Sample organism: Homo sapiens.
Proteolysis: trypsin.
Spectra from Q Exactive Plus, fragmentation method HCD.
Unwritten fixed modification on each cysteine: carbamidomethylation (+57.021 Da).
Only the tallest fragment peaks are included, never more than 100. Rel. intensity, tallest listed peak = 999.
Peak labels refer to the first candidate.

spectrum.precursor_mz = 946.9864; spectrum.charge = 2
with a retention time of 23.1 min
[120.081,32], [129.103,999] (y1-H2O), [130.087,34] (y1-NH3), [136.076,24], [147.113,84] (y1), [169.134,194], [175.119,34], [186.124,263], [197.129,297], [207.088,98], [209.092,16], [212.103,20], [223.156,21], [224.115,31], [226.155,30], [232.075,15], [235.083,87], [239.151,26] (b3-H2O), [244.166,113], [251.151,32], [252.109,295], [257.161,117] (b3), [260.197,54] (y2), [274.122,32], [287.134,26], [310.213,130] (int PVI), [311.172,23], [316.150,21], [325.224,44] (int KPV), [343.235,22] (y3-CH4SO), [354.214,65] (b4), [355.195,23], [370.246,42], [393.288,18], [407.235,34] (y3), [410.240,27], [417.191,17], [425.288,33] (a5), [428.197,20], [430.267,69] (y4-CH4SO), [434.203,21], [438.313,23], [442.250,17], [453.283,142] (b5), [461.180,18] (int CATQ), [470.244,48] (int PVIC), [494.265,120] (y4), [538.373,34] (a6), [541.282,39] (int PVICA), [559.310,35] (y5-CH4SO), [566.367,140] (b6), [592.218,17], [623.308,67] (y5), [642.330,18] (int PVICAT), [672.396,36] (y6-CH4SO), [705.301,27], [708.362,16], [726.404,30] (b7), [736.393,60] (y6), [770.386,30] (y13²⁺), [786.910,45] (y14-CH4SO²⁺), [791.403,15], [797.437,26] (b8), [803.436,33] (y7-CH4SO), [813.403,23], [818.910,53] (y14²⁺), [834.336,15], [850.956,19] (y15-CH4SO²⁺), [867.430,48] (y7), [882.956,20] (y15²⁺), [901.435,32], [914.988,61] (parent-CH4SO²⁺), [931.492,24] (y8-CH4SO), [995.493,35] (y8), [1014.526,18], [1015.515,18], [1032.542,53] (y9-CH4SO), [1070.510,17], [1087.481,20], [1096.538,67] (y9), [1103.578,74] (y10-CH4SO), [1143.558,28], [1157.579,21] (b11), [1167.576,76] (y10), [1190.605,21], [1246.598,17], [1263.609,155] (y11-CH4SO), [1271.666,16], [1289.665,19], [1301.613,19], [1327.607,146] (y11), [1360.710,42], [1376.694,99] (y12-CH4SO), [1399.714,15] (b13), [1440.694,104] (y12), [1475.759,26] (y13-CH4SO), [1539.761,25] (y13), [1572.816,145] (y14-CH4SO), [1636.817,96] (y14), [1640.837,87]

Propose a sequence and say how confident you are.
AGKPVICATQMLESM(ox)IK
Confidence in the match: firm, 99%
Next best: -